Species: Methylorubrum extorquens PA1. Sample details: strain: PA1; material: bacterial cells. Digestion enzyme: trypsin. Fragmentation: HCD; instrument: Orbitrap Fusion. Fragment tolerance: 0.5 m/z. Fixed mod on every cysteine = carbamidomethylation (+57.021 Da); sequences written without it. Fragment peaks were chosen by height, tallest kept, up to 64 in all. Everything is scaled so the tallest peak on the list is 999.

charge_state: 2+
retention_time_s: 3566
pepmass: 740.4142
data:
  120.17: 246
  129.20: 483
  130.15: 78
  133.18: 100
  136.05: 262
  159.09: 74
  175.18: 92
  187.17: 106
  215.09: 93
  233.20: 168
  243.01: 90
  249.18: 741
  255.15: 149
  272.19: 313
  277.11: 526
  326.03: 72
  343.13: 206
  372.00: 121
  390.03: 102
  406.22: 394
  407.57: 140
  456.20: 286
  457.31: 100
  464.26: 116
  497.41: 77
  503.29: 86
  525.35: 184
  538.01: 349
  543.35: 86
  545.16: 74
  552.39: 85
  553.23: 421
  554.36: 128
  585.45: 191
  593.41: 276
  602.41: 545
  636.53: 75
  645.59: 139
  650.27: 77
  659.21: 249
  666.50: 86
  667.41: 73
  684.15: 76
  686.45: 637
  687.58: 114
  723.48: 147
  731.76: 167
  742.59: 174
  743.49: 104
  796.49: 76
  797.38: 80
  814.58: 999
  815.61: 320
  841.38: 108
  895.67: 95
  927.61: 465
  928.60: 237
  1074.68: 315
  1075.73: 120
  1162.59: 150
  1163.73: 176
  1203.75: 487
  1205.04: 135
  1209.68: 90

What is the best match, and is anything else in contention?
#1 YIEFIKTELAPR	0.99

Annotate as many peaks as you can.
175.18 -> y1+, 272.19 -> y2+, 343.13 -> y3+, 456.20 -> y4+, 585.45 -> y5+, 686.45 -> y6+, 814.58 -> y7+, 927.61 -> y8+, 464.26 -> y8++, 1074.68 -> y9+, 538.01 -> y9++, 1203.75 -> y10+, 602.41 -> y10++, 659.21 -> y11++, 277.11 -> b2+, 406.22 -> b3+, 553.23 -> b4+, 666.50 -> b5+, 895.67 -> b7+, 255.15 -> y2-NH3+, 326.03 -> y3-NH3+, 796.49 -> y7-H2O+, 249.18 -> a2+, 525.35 -> a4+, 731.76 -> precursor-H2O++, 120.17 -> F immonium, 457.31 -> y4+ 13C, 554.36 -> b4+ 13C, 687.58 -> y6+ 13C, 815.61 -> y7+ 13C, 928.60 -> y8+ 13C, 1075.73 -> y9+ 13C

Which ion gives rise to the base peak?
m/z 814.58: y7+, the last 7 residues (KTELAPR), charge 1+.